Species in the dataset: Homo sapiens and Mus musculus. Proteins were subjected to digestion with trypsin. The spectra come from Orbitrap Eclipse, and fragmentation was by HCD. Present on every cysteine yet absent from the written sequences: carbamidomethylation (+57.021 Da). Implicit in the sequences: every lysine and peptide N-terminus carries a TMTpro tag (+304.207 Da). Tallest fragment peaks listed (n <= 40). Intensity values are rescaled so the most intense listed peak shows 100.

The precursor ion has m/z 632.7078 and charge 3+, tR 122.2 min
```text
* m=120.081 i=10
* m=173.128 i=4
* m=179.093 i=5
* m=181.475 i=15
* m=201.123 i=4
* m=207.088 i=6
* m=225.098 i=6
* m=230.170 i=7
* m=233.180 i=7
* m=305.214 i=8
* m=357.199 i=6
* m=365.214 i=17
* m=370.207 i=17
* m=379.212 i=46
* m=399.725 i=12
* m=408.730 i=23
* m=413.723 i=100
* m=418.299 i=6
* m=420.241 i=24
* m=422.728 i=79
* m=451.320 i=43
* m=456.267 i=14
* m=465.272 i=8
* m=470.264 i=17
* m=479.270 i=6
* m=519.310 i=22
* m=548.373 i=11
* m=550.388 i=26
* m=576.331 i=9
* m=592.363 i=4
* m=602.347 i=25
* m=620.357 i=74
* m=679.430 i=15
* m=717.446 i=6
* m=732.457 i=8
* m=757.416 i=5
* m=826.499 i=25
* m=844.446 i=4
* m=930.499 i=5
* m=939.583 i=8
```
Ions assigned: 120.081 = F immonium, 173.128 = int(VT-CO), 201.123 = int(VT), 207.088 = int(HS-H2O), 225.098 = int(HS), 305.214 = whole tag, 370.207 = b4-H2O++, 379.212 = b4++, 413.723 = b5-H2O++, 420.241 = b1+, 422.728 = b5++, 451.320 = y1+, 470.264 = b6-H2O++, 479.270 = b6++, 519.310 = b2+, 550.388 = y2+, 592.363 = a3+, 602.347 = b3-H2O+, 620.357 = b3+, 679.430 = y3+, 757.416 = b4+, 826.499 = y4+, 844.446 = b5+, 939.583 = y5+
Interpretation: DVTHSIIFEVK 99%
Formula: C75[13C]14H144N16[15N]4O24; Monoisotopic mass: 1895.1013 Da; Protein: Ubiquitin-like modifier-activating enzyme ATG7 (Atg7, Q9D906); Residues the ladder does not order: none